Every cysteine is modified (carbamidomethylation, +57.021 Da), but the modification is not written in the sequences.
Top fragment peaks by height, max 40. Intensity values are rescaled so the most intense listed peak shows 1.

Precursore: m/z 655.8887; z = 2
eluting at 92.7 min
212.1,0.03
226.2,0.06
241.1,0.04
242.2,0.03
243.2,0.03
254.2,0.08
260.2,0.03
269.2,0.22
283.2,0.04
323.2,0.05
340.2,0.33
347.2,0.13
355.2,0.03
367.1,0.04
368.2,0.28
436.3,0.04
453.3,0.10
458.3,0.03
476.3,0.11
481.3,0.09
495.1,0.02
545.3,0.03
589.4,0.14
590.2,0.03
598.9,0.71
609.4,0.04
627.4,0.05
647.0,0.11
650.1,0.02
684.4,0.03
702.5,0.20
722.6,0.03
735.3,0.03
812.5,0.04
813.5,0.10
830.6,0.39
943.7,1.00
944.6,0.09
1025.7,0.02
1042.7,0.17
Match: GGPGVLQLLESLK
Estimated probability: 99%
Not ruled out: none found
Chemical formula: C59H103N15O18; Theoretical neutral mass: 1309.7606 Da; Precursor mass error: +1.7 ppm; Cleavages seen: 11 of 12; Protein: Ribonuclease inhibitor (Rnh1, Q91VI7); Organism: Mus musculus; Cleavage: one end was not made by the enzyme; Order not shown by the fragments: L12-K13
Assigned peaks:
* 943.7 = y(8)+
* 598.9 = y(11)++
* 830.6 = y(7)+
* 340.2 = a(5)+
* 368.2 = b(5)+
* 269.2 = b(4)+
* 702.5 = y(6)+
* 1042.7 = y(9)+
* 589.4 = y(5)+
* 347.2 = y(3)+
* 476.3 = y(4)+
* 647.0 = p-H2O++
* 813.5 = y(7)-NH3+
* 453.3 = a(6)+
* 481.3 = b(6)+
* 944.6 = y(8)+ iso1
* 627.4 = y(12)++
* 609.4 = b(7)+
* 812.5 = y(7)-H2O+
* 241.1 = a(4)+
* 212.1 = b(3)+
* 458.3 = y(4)-H2O+
* 260.2 = y(2)+
* 722.6 = b(8)+
* 684.4 = y(6)-H2O+
* 590.2 = y(5)+ iso1
* 1025.7 = y(9)-NH3+

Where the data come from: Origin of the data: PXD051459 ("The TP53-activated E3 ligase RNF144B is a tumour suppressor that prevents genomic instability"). Organism: Mus musculus. Sample conditions: material: oncogene-expressing (E1A, HRas G12V) mouse embryonic fibroblasts; genotype: control shRNA (Renilla); medium: DMEM with 10% FBS. The peptides result from digestion with trypsin. Instrument: Orbitrap Eclipse; fragmentation: HCD. Expect fragment mass errors of up to 0.5 m/z.